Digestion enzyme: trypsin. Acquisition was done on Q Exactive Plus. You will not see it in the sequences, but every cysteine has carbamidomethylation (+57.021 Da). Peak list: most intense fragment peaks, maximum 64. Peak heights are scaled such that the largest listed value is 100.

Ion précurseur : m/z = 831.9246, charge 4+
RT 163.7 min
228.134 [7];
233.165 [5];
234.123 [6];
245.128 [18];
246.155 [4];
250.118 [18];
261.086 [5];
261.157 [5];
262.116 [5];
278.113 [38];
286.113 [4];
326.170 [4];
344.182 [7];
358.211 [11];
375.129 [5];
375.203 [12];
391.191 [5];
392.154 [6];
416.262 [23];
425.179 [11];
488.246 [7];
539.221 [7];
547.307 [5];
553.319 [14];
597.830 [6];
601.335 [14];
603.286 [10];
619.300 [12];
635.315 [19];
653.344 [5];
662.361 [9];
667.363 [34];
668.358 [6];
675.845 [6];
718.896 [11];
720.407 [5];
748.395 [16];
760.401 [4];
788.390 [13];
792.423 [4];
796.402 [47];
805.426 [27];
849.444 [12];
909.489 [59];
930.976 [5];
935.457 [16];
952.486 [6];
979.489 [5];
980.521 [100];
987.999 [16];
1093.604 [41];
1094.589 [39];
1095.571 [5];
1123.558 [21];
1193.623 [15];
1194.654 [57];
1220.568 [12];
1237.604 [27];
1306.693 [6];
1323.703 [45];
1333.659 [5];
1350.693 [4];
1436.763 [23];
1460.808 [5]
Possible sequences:
1. FPLYNLGFGNNLNYNFLETLALENHGLAR | 0.98
Formula: C154H226N40O43; Precursor error: -1.0 ppm; Backbone bonds with an ion: 24 of 28; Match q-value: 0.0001; Observed mass: 3323.669 Da
Marked peaks: int. NL at 228.134, int. FL-CO at 233.165, int. NF-CO at 234.123, b(2) at 245.128, y(2) at 246.155, int. YN-CO at 250.118, int. FL at 261.157, int. NF at 262.116, int. YN at 278.113, int. GNN at 286.113, int. LET-H2O at 326.170, int. LET at 344.182, b(3) at 358.211, int. NFL at 375.203, int. NYN at 392.154, y(4) at 416.262, int. YNF at 425.179, int. PLYN at 488.246, int. NYNF at 539.221, y(10)²⁺ at 547.307, y(5) at 553.319, y(11)²⁺ at 597.830, int. PLYNL at 601.335, b(5) at 635.315, y(12)-H2O²⁺ at 653.344, y(12)²⁺ at 662.361, y(6) at 667.363, y(13)²⁺ at 718.896, a(6) at 720.407, b(6) at 748.395, b(7)-NH3 at 788.390, y(14)²⁺ at 792.423, y(7) at 796.402, b(7) at 805.426, y(15)²⁺ at 849.444, y(8) at 909.489, y(16)²⁺ at 930.976, y(25)³⁺ at 935.457, b(8) at 952.486, y(17)-NH3²⁺ at 979.489, y(9) at 980.521, y(17)²⁺ at 987.999, y(10) at 1093.604, b(10) at 1123.558, y(11) at 1194.654, b(11)-NH3 at 1220.568, b(11) at 1237.604, y(12)-NH3 at 1306.693, y(12) at 1323.703, b(12)-NH3 at 1333.659, b(12) at 1350.693, y(13) at 1436.763